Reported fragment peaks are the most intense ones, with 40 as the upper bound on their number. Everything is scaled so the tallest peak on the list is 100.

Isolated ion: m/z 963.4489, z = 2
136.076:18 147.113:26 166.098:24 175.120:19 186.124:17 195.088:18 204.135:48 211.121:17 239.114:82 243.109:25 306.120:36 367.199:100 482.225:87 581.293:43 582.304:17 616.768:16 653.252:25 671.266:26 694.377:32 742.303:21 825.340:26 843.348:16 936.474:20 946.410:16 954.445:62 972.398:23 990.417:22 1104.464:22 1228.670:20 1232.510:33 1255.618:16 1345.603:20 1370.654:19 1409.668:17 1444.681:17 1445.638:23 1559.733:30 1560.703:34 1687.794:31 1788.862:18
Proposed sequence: HTETSDATFNQLVDYGK, near certain
Modified residues: none
Elemental formula: C83H124N22O31
Calculated monoisotopic mass: 1924.8803 Da
Share of listed intensity explained: 77%
Neutral mass: 1924.883 Da
Ion assignments:
136.08	imm(Y)
147.11	y1
186.12	y2-H2O
204.14	y2
211.12	a2
239.11	b2
243.11	NQ internal
367.20	y3
482.23	y4
581.29	y5
616.77	b11 2+
653.25	b6-H2O
671.27	b6
694.38	y6
742.30	b7
825.34	b8-H2O
843.35	b8
936.47	y8
954.45	p-H2O 2+
972.40	b9-H2O
990.42	b9
1104.46	b10
1232.51	b11
1255.62	y11
1345.60	b12
1370.65	y12
1444.68	b13
1687.79	y15

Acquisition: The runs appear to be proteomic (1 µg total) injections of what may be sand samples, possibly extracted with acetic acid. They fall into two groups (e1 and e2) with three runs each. Protease used: trypsin. The experiment used HCD for fragmentation.